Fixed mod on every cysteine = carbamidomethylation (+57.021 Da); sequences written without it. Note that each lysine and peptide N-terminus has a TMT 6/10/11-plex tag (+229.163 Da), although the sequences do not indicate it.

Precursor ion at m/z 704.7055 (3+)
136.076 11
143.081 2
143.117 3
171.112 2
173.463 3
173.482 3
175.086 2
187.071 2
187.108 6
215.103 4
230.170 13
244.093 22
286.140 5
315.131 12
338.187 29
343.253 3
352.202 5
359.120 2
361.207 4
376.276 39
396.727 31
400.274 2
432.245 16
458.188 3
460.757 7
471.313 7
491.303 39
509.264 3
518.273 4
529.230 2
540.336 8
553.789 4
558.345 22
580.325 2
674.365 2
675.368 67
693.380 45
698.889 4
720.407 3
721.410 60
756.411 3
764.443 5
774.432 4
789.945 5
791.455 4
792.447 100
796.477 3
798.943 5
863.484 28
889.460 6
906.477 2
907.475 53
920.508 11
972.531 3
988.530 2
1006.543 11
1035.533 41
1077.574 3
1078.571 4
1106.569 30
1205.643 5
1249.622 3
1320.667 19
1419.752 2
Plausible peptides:
1) LGASYAAGDAVDVW(ox)DK	90%
Modifications: oxidation on W14
Chemical formula: C89[13C]8H148N20[15N]2O30
Explained intensity: 88%
Peak assignments:
136.076 11 imm(Y)
143.081 2 internal AA
143.117 3 internal AV-CO
171.112 2 internal AV
173.463 3 n/a
173.482 3 n/a
175.086 2 n/a
187.071 2 internal DA
187.108 6 internal VD-CO
215.103 4 internal VD
230.170 13 whole tag
244.093 22 internal AGD
286.140 5 internal DAV
315.131 12 internal AAGD
338.187 29 y3-H2O++
343.253 3 b1+
352.202 5 n/a
359.120 2 n/a
361.207 4 n/a
376.276 39 y1+
396.727 31 y4++
400.274 2 b2+
432.245 16 n/a
458.188 3 n/a
460.757 7 n/a
471.313 7 b3+
491.303 39 y2+
509.264 3 n/a
518.273 4 n/a
529.230 2 n/a
540.336 8 b4-H2O+
553.789 4 n/a
558.345 22 b4+
580.325 2 n/a
674.365 2 n/a
675.368 67 y3-H2O+
693.380 45 y3+
698.889 4 n/a
720.407 3 n/a
721.410 60 b5+
756.411 3 n/a
764.443 5 n/a
774.432 4 b6-H2O+
789.945 5 n/a
791.455 4 n/a
792.447 100 b6+
796.477 3 n/a
798.943 5 n/a
863.484 28 b7+
889.460 6 y5-H2O+
906.477 2 n/a
907.475 53 y5+
920.508 11 b8+
972.531 3 n/a
988.530 2 y6-H2O+
1006.543 11 y6+
1035.533 41 b9+
1077.574 3 y7+
1078.571 4 a10+
1106.569 30 b10+
1205.643 5 b11+
1249.622 3 y9+
1320.667 19 b12+
1419.752 2 n/a

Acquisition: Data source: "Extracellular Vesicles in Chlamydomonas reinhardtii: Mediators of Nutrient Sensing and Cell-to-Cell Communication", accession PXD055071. The sample material stems from Chlamydomonas reinhardtii. The study examines extracellular vesicles released by the green microalga Chlamydomonas reinhardtii at different growth stages and under nitrogen depletion. EV proteomes were compared across logarithmic growth, nitrogen depletion and plateau (stationary) stage cultures, each in triplicate. Sample details: material: extracellular vesicles from culture medium. Proteolysis was carried out with trypsin. Fragmentation by HCD; spectra measured on Orbitrap Fusion.